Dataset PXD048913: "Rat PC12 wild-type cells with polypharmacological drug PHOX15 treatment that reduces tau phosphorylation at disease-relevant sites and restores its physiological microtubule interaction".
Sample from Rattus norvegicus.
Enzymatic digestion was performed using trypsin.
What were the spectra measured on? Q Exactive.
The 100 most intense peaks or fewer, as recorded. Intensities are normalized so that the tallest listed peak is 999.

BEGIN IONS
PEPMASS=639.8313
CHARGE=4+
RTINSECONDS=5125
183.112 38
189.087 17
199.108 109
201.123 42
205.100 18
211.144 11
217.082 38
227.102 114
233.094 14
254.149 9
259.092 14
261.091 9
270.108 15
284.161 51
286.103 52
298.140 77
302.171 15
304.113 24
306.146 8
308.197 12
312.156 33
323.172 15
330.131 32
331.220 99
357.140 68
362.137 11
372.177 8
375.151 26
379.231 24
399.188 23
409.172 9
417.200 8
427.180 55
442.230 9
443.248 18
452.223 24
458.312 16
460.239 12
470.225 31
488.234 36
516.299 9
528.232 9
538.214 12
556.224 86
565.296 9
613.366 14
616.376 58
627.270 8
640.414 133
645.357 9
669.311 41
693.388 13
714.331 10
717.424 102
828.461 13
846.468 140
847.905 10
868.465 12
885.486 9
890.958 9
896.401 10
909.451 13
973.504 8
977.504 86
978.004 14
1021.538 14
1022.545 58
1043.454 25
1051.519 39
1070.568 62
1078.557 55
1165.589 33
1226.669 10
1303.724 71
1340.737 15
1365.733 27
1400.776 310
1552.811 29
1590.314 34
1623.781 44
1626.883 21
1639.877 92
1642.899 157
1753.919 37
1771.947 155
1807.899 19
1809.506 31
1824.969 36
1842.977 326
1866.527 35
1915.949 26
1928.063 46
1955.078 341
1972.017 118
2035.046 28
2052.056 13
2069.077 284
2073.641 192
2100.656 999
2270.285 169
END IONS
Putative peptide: ISESAPEAEELPPIAHGAPITDRR, firm
Modified residues: none; Chemical formula: C110H178N32O38; Cleavages seen: 14 of 23; Source protein: Protein IMPACT (Impact, Q5GFD9); Measured neutral mass: 2555.296 Da; Order not shown by the fragments: I1-S2, E3-S4, P13-A15, A18-D22
Marked peaks: 183.11 (b2-H2O) | 201.12 (b2) | 286.10 (internal-SES-H2O) | 298.14 (internal-APE) | 302.17 (a3) | 304.11 (internal-SES) | 308.20 (internal-LPP) | 312.16 (b3-H2O) | 330.13 (internal-EAE) | 331.22 (y2) | 372.18 (internal-EEL) | 375.15 (internal-SESA) | 379.23 (internal-PPIA) | 399.19 (b4-H2O) | 417.20 (b4) | 427.18 (internal-PEAE) | 443.25 (y8(2+)) | 460.24 (a5) | 470.23 (b5-H2O) | 488.23 (b5) | 556.22 (internal-PEAEE) | 669.31 (internal-PEAEEL) | 714.33 (b7) | 828.46 (y7) | 868.47 (y8-NH3) | 885.49 (y8) | 896.40 (b9-H2O) | 977.50 (y18-H2O(2+)) | 978.00 (y18-H2O(2+) M+1) | 1022.55 (y9) | 1043.45 (b10) | 1070.57 (y20(2+)) | 1303.72 (y12) | 1400.78 (y13) | 1642.90 (y15) | 1753.92 (y16-H2O) | 1771.95 (y16) | 1824.97 (y17-H2O) | 1842.98 (y17) | 1972.02 (y18) | 2052.06 (y19-NH3) | 2069.08 (y19)